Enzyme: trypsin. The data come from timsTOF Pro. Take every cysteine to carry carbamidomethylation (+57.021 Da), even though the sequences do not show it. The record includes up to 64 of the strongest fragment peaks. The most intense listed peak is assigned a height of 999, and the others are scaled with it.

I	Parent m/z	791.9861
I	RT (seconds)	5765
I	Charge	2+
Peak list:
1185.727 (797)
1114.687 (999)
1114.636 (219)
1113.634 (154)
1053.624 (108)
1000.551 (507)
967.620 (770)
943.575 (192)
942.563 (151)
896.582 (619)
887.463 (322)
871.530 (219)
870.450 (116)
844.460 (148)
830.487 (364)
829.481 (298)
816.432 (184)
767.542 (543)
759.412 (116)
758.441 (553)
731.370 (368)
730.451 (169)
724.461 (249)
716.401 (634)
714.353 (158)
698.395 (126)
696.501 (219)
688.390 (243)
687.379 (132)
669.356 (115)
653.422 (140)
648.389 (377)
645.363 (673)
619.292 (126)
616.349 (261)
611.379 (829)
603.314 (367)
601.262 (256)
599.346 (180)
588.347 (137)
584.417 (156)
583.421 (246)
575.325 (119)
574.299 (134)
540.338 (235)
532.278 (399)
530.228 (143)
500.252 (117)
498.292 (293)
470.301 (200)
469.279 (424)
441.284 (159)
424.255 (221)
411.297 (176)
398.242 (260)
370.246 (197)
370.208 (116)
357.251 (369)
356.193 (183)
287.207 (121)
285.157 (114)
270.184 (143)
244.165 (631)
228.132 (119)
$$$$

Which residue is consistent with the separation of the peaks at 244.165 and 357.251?
With a residue mass of 113.084, leucine or isoleucine (L/I) matches the gap of 113.086.

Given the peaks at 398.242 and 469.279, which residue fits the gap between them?
Spacing 71.037 -> alanine (A), residue mass 71.037.

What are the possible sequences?
LGVQAFAEALLIIPK
Confidence: high, 99%

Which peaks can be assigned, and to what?
244.165 -> y2, 270.184 -> b3, 285.157 -> int GVQ, 356.193 -> int GVQA, 357.251 -> y3, 370.246 -> a4, 398.242 -> b4, 411.297 -> int ALLI, 441.284 -> a5, 469.279 -> b5, 583.421 -> y5, 616.349 -> b6, 648.389 -> y12-18^2, 687.379 -> b7, 696.501 -> y6, 767.542 -> y7, 816.432 -> b8, 870.450 -> b9-17, 887.463 -> b9, 896.582 -> y8, 967.620 -> y9, 1000.551 -> b10, 1113.634 -> b11, 1114.687 -> y10, 1185.727 -> y11

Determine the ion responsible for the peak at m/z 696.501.
The signal at m/z 696.501 is annotated y6: the last 6 residues (LLIIPK), charge 1+.

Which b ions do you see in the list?
b3, b4, b5, b6, b7, b8, b9, b10 and b11.